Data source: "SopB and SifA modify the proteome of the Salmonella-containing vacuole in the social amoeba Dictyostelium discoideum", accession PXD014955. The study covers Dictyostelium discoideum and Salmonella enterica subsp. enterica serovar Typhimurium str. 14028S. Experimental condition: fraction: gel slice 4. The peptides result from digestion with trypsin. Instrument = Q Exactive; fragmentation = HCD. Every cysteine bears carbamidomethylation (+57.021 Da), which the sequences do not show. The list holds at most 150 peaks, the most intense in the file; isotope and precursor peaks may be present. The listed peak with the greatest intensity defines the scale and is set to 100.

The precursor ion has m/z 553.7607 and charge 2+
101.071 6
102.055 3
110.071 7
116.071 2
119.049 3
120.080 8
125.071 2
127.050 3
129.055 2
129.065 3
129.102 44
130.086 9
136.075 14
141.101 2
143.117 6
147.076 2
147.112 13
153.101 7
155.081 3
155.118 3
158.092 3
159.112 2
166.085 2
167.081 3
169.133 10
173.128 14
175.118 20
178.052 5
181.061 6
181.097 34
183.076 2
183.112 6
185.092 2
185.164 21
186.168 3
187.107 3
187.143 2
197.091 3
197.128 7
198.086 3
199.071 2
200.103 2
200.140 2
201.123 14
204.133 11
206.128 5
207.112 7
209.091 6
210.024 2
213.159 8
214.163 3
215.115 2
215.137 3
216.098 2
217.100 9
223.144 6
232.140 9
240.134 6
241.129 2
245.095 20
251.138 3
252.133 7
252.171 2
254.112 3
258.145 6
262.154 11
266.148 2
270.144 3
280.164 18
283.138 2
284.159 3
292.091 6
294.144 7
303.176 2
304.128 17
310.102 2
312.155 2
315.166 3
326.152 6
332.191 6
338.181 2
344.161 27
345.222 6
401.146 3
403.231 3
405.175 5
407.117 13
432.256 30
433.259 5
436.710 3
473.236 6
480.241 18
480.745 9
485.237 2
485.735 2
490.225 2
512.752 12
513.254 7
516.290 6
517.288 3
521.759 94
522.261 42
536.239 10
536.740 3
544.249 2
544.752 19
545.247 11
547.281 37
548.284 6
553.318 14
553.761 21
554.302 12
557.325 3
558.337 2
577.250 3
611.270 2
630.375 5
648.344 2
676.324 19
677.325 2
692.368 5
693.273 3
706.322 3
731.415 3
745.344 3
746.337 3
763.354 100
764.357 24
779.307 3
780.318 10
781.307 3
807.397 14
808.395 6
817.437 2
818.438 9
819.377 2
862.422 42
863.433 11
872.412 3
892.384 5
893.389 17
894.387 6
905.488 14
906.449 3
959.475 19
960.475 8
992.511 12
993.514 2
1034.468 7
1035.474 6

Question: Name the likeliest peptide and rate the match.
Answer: M[+15.9949]PVSEDSLGR
Match probability: 99%

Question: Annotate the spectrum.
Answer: 763.354: y7; 521.759: precursor-CH4SO²⁺; 862.422: y8; 522.261: precursor-CH4SO²⁺ M+1; 547.281: y5; 181.097: b2-CH4SO; 432.256: y4; 344.161: b3; 764.357: y7 M+1; 553.761: precursor²⁺; 245.095: b2; 175.118: y1; 676.324: y6; 959.475: y9; 544.752: precursor-H2O²⁺; 280.164: b3-CH4SO; 480.241: y9²⁺; 545.247: precursor-NH3²⁺; 863.433: y8 M+1; 480.745: y9²⁺ M+1; 217.100: a2; 232.140: y2; 960.475: y9 M+1; 345.222: y3; 240.134: internal-SLG-H2O; 326.152: b3-H2O; 548.284: y5 M+1; 258.145: internal-SLG; 433.259: y4 M+1; 745.344: y7-H2O; 158.092: y1-NH3; 102.055: Imm-E; 284.159: internal-PVS; 215.115: y2-NH3; 266.148: internal-PVS-H2O; 677.325: y6 M+1

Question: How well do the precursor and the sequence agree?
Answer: The expected m/z is 553.7610, making the error -0.5 ppm.

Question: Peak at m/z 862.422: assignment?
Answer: m/z 862.422: y8, the last 8 residues (VSEDSLGR), charge 1+.

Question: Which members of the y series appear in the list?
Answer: y1, y2, y3, y4, y5, y6, y7, y8 and y9.